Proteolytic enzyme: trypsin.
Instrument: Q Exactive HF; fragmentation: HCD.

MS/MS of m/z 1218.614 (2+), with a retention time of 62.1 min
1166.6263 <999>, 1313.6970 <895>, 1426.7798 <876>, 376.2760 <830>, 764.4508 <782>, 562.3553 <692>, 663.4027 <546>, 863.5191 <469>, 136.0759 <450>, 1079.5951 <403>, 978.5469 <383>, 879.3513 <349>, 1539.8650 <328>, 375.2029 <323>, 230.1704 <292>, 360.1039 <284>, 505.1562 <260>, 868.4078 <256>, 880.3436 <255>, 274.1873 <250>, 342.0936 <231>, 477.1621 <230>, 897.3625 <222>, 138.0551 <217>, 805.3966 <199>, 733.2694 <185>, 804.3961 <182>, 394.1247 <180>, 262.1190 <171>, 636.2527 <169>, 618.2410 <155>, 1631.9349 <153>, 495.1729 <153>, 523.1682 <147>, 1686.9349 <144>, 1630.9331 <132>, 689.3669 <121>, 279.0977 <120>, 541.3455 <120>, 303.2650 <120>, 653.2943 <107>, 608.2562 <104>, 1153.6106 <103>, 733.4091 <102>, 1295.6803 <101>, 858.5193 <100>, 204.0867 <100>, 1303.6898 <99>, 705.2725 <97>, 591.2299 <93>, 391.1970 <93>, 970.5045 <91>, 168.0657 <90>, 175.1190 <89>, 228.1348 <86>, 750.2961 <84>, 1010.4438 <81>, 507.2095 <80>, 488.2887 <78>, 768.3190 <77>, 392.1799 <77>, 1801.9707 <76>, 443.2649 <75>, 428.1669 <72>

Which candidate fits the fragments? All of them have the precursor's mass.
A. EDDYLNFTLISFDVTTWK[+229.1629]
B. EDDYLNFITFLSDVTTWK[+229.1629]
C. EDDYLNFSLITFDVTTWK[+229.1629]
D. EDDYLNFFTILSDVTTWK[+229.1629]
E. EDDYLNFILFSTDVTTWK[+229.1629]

Result: E, EDDYLNFILFSTDVTTWK[+229.1629]. Counting the matched b and y ions gives 13 for A, 15 for B, 13 for C, 13 for D and 18 for E.

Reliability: firm
Peak annotations: 136.0759 (Imm-Y), 228.1348 (LN internal), 230.1704 (tag ion), 262.1190 (NF internal), 279.0977 (DY internal), 342.0936 (b(3)-H2O), 360.1039 (b(3)), 375.2029 (LNF internal), 376.2760 (y(1)), 391.1970 (YLN internal), 392.1799 (DYL internal), 394.1247 (DDY internal), 488.2887 (LNFI internal), 495.1729 (a(4)), 505.1562 (b(4)-H2O), 507.2095 (DDYL internal), 523.1682 (b(4)), 562.3553 (y(2)), 608.2562 (a(5)), 618.2410 (b(5)-H2O), 636.2527 (b(5)), 663.4027 (y(3)), 733.2694 (b(6)-NH3), 750.2961 (b(6)), 764.4508 (y(4)), 863.5191 (y(5)), 879.3513 (b(7)-H2O), 880.3436 (b(7)-NH3), 897.3625 (b(7)), 978.5469 (y(6)), 1010.4438 (b(8)), 1079.5951 (y(7)), 1166.6263 (y(8)), 1295.6803 (y(9)-H2O), 1313.6970 (y(9)), 1426.7798 (y(10)), 1539.8650 (y(11)), 1686.9349 (y(12))